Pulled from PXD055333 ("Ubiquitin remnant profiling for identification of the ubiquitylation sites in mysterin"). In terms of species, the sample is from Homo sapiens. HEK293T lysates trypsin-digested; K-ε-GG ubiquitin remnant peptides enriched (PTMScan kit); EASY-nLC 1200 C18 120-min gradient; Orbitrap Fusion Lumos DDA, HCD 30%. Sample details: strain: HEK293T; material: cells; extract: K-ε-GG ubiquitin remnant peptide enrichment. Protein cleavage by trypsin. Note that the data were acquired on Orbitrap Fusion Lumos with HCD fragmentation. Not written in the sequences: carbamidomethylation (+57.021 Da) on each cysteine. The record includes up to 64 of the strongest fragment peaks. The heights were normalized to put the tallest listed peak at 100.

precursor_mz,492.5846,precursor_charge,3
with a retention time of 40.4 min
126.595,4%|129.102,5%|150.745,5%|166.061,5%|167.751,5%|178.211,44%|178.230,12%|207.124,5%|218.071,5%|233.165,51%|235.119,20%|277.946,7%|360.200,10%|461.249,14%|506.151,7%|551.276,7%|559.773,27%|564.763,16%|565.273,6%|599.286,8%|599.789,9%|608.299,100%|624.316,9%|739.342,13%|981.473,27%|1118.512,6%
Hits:
#1 FIPHK(+114.04)DYTANR (confidence 0.99)
Modified residues: a diglycine remnant of ubiquitin on K5
Theoretical neutral mass: 1474.7317 Da
Error: +0.2 ppm
Matched intensity: 67%
Bond coverage: 7 of 10
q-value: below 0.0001
Protein: Mini-chromosome maintenance complex-binding protein (MCMBP, Q9BTE3)
Protein's organism: Homo sapiens
Neutral mass: 1474.732 Da
Annotation: y3 360.200; y4 461.249; y5 624.316; y6 739.342; y7 981.473; y8^2 559.773; y9^2 608.299; y9-NH3^2 599.789; a2 233.165; internal PH-CO 207.124; internal PH 235.119